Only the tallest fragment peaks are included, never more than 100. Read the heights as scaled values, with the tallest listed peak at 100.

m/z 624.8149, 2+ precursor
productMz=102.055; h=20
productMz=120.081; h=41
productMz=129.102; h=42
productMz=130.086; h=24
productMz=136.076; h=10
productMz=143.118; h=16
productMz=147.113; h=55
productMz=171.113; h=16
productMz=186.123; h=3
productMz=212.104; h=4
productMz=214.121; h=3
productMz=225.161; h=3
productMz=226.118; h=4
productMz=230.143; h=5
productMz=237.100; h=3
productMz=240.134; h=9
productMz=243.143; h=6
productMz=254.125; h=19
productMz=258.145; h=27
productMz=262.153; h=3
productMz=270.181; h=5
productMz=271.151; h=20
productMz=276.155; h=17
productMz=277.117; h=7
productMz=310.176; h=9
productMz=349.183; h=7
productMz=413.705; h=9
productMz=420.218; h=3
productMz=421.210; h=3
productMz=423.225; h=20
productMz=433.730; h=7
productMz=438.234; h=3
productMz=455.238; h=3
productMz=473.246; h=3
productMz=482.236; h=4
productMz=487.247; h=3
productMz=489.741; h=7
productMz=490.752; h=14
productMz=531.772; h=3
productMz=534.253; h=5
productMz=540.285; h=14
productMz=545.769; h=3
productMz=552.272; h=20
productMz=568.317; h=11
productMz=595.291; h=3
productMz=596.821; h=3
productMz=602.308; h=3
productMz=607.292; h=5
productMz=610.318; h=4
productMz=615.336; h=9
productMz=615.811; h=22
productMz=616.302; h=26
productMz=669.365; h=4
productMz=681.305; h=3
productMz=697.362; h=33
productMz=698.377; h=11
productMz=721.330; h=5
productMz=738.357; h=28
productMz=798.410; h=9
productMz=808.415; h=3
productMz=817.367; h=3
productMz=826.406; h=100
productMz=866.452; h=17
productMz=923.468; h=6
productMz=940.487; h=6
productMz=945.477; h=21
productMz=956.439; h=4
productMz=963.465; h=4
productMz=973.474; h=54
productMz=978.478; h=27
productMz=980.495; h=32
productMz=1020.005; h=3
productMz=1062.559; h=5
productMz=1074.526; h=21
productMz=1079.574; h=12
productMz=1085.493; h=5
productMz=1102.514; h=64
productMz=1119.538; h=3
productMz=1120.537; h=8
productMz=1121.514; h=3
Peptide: NRPSLEEFEK 99%
Modified residues: none | Elemental formula: C54H85N15O19 | Calculated mass: 1247.6146 Da | Share of listed intensity explained: 69% | Backbone bonds with an ion: 7 of 9 | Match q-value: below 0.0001 | Protein: beta-N-acetylhexosaminidase (Amuc_1032, B2UQX3) | Location: 457-466 | Measured neutral mass: 1247.615 Da
Fragment matches: b7 (826.406); b9 (1102.514); y1 (147.113); b8 (973.474); y1-H2O (129.102); imm(F) (120.081); b6 (697.362); y2-H2O (258.145); y8 (978.478); p-NH3^2+ (616.302); y1-NH3 (130.086); p-H2O^2+ (615.811); a8 (945.477); a9 (1074.526); imm(E) (102.055); b2 (271.151); y4 (552.272); y3 (423.225); b2-NH3 (254.125); y2 (276.155); b5 (568.317); a7 (798.410); b7^2+ (413.705); internal EF (277.117); b6^2+ (349.183); y8^2+ (489.741); b9-NH3 (1085.493); y4-H2O (534.253); b8-NH3 (956.439); a6 (669.365); b4 (455.238); y5 (681.305)

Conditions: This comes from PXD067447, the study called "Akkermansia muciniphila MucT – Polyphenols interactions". Taxonomy: Akkermansia muciniphila ATCC BAA-835. Conditions of this sample: strain: MucT (ATCC BAA-835); material: cells; medium: basal medium; treatment: vehicle control; time: 21 h. Proteolysis was carried out with trypsin. Instrument: Orbitrap Exploris 480 (fragmentation by HCD).